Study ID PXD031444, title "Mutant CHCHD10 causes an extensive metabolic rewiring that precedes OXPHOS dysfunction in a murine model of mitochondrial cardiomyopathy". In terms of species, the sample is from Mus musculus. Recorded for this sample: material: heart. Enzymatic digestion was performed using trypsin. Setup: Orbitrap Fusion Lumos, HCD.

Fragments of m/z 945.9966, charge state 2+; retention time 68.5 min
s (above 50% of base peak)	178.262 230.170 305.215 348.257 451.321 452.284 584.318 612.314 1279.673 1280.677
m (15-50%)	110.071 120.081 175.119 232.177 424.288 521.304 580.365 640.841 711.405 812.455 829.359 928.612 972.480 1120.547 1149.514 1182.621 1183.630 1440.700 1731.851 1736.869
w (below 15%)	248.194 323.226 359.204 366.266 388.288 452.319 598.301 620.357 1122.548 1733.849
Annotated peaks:
| m/z | ion |
|---|---|
| 451.321 | y1 +K(+304.21) |
| 580.365 | y2 +E |
| 711.405 | y3 +M |
| 812.455 | y4 +T |
| 972.480 | y5 +C(+57.02) |
| 1182.621 | y7 +PL |
| 1279.673 | y8 +P |
| 452.284 | b1 +(+304.21)-F |
| 612.314 | b2 +C(+57.02) |
| 424.288 | a1 |
| 584.318 | a2 |
| 120.081 | F immonium |
| 305.215 | whole tag |
| 1280.677 | y8 isotope |
Best match: (+304.21)-FC(+57.02)PPLC(+57.02)TMEK(+304.21)
Confidence in the match: 0.99
Close rivals: none
Modifications: a TMTpro tag on the N-terminus, carbamidomethylation on C2, carbamidomethylation on C6 and a TMTpro tag on K10
Molecular formula: C71[13C]14H137N15[15N]4O22S3
Calculated mass: 1889.9699 Da
Precursor mass error: +4.6 ppm
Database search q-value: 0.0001
From protein: Isobutyryl-CoA dehydrogenase, mitochondrial (Acad8, Q9D7B6)
Protein positions: 143-152
Measured neutral mass: 1889.979 Da
Residues the ladder does not order: P4-L5